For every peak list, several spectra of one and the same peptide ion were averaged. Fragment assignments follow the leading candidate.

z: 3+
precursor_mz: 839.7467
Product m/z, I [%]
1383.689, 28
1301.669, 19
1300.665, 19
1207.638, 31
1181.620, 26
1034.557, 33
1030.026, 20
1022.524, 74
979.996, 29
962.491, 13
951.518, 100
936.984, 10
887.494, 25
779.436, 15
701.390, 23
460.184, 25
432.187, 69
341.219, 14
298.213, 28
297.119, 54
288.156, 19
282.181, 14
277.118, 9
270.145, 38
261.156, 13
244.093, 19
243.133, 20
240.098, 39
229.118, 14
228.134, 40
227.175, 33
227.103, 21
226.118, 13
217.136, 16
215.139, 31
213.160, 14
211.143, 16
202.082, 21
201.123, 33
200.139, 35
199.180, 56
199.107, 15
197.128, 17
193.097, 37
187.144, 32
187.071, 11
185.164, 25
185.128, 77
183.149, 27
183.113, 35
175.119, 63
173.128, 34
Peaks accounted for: y1 at 175.119, b2 at 240.098, int VST-H2O at 270.145, int VST at 288.156, b3 at 297.119, a4 at 432.187, b4 at 460.184, y6 at 701.390, y8 at 887.494, y17++ at 979.996, y9 at 1034.557, y11 at 1300.665, y11 13C at 1301.669
Peptide: Q[Gln->pyro-Glu]QGYVSTEELVEHFSVSPQTIR
Estimated confidence: high
Mods: cyclisation to pyroglutamate on Q1
Species: Escherichia coli
Order not fixed by the main ion series: Q1-Q2, S6-V11, E12-H13, S15-V16, S17-I21

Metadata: Organism of origin: Escherichia coli. Ions fragmented via HCD.